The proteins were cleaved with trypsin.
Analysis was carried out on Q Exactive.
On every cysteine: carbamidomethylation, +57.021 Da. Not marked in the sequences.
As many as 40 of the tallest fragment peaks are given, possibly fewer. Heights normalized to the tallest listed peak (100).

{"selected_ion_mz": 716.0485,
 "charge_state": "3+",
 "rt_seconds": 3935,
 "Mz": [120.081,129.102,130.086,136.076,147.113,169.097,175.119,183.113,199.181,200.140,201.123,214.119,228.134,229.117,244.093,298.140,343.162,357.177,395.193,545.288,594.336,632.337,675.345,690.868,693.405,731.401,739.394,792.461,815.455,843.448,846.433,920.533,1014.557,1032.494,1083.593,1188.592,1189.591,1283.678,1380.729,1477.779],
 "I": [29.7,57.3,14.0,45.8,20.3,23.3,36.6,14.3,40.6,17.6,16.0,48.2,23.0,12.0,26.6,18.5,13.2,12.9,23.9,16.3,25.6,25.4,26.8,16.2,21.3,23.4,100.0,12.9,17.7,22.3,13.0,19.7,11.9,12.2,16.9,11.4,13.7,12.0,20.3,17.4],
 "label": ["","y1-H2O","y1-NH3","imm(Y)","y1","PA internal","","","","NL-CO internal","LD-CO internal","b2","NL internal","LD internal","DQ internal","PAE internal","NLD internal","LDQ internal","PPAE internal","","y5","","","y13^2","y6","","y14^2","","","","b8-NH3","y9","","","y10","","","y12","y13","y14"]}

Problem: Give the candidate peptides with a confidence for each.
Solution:
  VNLDQVPPAEYGAVVGAYRK, probability 0.99

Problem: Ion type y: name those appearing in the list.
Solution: y1, y5, y6, y9, y10, y12, y13 and y14.

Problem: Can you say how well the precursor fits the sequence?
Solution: The m/z should be 716.0479 in theory, so the error is +0.8 ppm.

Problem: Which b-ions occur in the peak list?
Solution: b2.

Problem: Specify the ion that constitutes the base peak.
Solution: m/z 739.394 is identified as y14^2, representing the last 14 residues (PPAEYGAVVGAYRK), charge 2+.